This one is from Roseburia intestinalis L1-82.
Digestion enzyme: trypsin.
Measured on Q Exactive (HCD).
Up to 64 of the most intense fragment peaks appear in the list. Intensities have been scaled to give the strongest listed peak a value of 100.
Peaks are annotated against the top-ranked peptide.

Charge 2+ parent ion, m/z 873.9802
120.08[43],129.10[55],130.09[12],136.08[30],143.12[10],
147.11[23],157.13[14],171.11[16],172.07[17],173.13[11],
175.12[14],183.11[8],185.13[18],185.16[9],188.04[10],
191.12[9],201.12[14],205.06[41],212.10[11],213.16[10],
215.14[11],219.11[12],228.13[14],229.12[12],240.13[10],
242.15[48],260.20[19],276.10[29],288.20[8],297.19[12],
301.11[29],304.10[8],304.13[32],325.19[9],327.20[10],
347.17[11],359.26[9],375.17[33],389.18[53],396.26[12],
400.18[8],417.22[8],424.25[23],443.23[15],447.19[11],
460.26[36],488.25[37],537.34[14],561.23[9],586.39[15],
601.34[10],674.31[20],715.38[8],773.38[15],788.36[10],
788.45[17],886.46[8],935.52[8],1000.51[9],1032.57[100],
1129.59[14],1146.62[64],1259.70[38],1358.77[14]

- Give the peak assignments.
  147.11 → y_1
260.20 → y_2
359.26 → y_3
586.39 → y_5
788.45 → y_7
935.52 → y_8
1032.57 → y_9
1146.62 → y_10
1259.70 → y_11
1358.77 → y_12
185.13 → b_2
242.15 → b_3
389.18 → b_4
488.25 → b_5
601.34 → b_6
715.38 → b_7
129.10 → y_1-H2O
130.09 → y_1-NH3
1129.59 → y_10-NH3
325.19 → b_4-CH4SO
424.25 → b_5-CH4SO
537.34 → b_6-CH4SO
157.13 → a_2
460.26 → a_5
185.16 → int. VI-CO
205.06 → int. GM[Oxidation]
212.10 → int. NP
213.16 → int. VI
228.13 → int. IN
276.10 → int. AGM[Oxidation]
304.13 → int. GM[Oxidation]V
327.20 → int. VIN
375.17 → int. AGM[Oxidation]V
417.22 → int. GM[Oxidation]VI
447.19 → int. PFSD
561.23 → int. PFSDN
674.31 → int. PFSDNL
120.08 → imm F

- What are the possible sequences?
  LAGM[Oxidation]VINPFSDNLVLK (prob. 99%)

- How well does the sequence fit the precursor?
  The calculated m/z is 873.9766, so the error is +4.2 ppm.

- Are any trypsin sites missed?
  No.

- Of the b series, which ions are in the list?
  b2, b3, b4, b5, b6 and b7.

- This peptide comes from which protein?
  SseB protein N-terminal domain-containing protein (RIL182_03426, C7G8I3), residues 105 to 120.